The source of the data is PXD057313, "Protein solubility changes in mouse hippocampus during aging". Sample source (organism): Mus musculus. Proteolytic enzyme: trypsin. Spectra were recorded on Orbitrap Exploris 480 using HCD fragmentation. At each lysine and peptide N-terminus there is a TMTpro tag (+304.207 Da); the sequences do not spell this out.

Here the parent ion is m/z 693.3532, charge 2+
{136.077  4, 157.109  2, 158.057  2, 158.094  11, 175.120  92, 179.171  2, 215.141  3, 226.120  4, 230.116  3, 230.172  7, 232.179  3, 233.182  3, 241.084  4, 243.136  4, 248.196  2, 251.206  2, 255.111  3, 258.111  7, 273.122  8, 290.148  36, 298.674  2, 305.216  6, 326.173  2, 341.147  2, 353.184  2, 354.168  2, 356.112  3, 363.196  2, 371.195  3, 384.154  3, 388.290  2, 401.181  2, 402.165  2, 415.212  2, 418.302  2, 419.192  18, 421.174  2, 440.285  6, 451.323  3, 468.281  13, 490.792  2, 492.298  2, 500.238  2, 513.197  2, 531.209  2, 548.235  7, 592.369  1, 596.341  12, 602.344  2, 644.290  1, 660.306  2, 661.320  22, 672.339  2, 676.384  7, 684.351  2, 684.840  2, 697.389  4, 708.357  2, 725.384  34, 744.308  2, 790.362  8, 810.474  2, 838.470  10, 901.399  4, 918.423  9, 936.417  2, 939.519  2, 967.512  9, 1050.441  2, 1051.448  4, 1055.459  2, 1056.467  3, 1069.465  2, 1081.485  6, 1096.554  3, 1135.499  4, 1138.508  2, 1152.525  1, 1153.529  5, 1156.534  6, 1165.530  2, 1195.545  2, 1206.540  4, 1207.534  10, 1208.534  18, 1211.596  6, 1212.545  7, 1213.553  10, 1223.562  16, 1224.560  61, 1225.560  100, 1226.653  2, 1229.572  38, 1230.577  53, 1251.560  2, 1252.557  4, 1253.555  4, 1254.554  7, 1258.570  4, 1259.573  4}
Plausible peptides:
- YQEIEEDR | 99%
Elemental formula: C53[13C]7H93N13[15N]2O22 | Calculated mass: 1384.6795 Da | Precursor error: +8.9 ppm | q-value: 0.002
Fragment matches:
imm. Y: 136.077
y1-H2O+: 157.109
y1-NH3+: 158.094
y1+: 175.120
y2-NH3+: 273.122
y2+: 290.148
intact tag: 305.216
QEI-H2O internal: 353.184
QEI internal: 371.195
y3-H2O+: 401.181
y3-NH3+: 402.165
y3+: 419.192
a1+: 440.285
b1+: 468.281
QEIE internal: 500.238
y4-NH3+: 531.209
y4+: 548.235
b2+: 596.341
y5-NH3+: 644.290
y5+: 661.320
precursor-H2O++: 684.351
precursor-NH3++: 684.840
a3+: 697.389
b3-NH3+: 708.357
b3+: 725.384
y6+: 790.362
a4+: 810.474
b4+: 838.470
y7-NH3+: 901.399
y7+: 918.423
a5+: 939.519
b5+: 967.512
b6+: 1096.554